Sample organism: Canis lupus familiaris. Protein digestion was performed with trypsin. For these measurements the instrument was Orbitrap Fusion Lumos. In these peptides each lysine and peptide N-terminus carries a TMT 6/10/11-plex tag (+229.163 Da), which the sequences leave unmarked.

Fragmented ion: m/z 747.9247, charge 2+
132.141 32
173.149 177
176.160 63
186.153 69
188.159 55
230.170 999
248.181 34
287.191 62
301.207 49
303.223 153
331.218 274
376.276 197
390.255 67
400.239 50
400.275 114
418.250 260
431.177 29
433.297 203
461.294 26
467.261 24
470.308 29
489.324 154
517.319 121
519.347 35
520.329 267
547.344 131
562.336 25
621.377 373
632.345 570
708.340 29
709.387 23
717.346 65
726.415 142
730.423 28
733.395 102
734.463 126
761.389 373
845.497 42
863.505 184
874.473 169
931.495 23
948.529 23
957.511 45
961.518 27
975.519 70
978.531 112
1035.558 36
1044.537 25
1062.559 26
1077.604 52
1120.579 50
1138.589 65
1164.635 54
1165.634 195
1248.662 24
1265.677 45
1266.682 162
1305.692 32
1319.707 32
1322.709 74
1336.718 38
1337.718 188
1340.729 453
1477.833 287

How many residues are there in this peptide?
Its length is 10 residues.

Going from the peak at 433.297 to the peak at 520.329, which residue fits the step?
The match is serine (S): gap 87.032, residue mass 87.032.

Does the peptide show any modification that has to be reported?
No modifications to list.

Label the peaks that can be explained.
230.170	whole tag
632.345	b4
621.377	y4
761.389	b5
331.218	b1
520.329	y3
418.250	b2
433.297	y2
376.276	y1
863.505	y6
874.473	b6
489.324	a3
303.223	a1
734.463	y5
517.319	b3
978.531	y7
733.395	a5
975.519	b7
390.255	a2
1164.635	y9
1077.604	y8
400.239	b2-18
957.511	b7-18
845.497	y6-18
431.177	int SVDE
1062.559	b8
1044.537	b8-18

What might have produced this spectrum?
TSVDEITSGK
Conf.: very high, 99%
Also possible: n/a